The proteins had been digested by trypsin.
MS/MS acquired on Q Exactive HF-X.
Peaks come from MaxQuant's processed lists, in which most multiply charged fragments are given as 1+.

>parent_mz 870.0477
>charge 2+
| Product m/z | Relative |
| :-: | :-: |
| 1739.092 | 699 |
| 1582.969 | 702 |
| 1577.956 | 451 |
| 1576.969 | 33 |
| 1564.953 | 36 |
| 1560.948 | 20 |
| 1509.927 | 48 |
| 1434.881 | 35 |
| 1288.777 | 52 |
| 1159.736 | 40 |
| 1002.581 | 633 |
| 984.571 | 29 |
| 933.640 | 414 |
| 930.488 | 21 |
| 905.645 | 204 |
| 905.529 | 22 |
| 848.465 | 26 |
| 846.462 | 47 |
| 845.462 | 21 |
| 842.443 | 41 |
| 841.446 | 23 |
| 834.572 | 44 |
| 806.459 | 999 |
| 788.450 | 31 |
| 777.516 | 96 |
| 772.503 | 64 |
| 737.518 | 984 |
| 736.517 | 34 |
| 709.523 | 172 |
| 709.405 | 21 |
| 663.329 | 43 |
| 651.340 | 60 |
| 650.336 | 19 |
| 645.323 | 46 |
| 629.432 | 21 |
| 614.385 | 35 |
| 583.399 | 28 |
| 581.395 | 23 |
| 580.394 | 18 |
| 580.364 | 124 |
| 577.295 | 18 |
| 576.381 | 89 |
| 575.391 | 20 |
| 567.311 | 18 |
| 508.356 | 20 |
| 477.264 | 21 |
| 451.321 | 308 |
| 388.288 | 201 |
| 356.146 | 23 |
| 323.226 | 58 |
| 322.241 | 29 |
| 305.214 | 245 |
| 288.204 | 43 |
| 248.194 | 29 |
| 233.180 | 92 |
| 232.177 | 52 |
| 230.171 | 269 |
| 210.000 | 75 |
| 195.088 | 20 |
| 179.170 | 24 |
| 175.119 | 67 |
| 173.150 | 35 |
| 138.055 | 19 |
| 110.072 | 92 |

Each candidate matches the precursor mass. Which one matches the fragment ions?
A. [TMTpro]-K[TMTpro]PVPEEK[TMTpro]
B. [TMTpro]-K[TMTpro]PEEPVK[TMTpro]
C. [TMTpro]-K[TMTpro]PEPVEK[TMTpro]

A fits best.

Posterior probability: 99%
Identified fragments: y1 (451.32), y2 (580.36), y3 (709.41), y4 (806.46), y5 (905.53), y6 (1002.58), b1 (737.52), b2 (834.57), b3 (933.64), b5 (1159.74), b6 (1288.78), y4-H2O (788.45), y6-H2O (984.57), a1 (709.52), a3 (905.65), parent (1739.09), int. PEE (356.15), cleaved tag (305.21)